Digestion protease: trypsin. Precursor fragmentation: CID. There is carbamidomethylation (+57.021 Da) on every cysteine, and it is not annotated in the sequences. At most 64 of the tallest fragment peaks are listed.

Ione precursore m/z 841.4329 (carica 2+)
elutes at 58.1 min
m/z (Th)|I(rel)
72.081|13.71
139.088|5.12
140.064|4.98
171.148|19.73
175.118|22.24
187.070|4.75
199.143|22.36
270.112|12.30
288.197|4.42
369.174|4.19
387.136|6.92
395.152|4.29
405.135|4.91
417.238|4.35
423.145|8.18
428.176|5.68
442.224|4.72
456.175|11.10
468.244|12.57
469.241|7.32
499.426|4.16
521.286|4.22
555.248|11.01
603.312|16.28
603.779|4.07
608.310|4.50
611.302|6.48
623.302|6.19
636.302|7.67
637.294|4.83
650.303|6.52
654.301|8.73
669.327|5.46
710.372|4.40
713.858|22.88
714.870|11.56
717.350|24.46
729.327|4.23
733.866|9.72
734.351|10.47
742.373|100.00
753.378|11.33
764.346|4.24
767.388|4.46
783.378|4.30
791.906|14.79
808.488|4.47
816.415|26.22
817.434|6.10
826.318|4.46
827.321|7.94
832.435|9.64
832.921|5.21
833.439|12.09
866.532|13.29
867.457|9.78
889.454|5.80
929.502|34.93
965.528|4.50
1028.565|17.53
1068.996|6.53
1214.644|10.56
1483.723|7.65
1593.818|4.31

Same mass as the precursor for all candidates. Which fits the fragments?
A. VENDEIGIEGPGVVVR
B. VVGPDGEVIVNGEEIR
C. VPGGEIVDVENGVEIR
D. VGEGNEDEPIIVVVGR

B = VVGPDGEVIVNGEEIR. Matching the b and y ions to the spectrum gives 2 for A, 17 for B, 6 for C and 2 for D.

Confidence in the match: probable
Interpreted peaks:
72.081  Imm-V
171.148  a2
175.118  y1
187.070  int(GE)
199.143  b2
369.174  int(VGPD)
417.238  y3
468.244  b5
603.312  y5
611.302  int(PDGEVI)
636.302  b7-H2O
654.301  b7
713.858  y13²⁺
717.350  y6
733.866  y14-NH3²⁺
742.373  y14²⁺
753.378  b8
791.906  y15²⁺
816.415  y7
832.435  p-H2O²⁺
832.921  p-NH3²⁺
929.502  y8
965.528  b10
1028.565  y9
1214.644  y11
1483.723  y14